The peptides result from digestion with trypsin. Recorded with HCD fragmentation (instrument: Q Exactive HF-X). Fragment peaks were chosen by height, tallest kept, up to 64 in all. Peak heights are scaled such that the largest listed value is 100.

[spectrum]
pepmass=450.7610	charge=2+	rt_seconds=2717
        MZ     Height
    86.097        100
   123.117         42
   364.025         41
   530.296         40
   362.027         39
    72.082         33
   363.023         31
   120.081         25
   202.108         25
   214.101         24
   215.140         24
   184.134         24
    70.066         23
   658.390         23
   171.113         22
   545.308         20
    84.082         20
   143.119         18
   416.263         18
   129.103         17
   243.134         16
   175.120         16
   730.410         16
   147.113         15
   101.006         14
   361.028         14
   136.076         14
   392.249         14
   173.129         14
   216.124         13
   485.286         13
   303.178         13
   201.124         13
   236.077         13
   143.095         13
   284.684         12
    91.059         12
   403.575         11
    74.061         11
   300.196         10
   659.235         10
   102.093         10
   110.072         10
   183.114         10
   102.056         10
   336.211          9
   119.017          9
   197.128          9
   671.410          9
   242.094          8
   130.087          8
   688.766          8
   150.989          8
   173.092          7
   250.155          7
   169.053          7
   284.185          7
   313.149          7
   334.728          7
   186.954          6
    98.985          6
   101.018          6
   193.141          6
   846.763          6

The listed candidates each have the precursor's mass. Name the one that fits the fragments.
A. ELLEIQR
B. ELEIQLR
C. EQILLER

Option A, ELLEIQR. Match counts for b and y ions: 6 for A, 4 for B and 1 for C.

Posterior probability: 95%
Fragment assignments: 86.097: imm L/I, 215.140: a2, 658.390: y5, 545.308: y4, 416.263: y3, 243.134: b2, 175.120: y1, 303.178: y2, 102.056: a1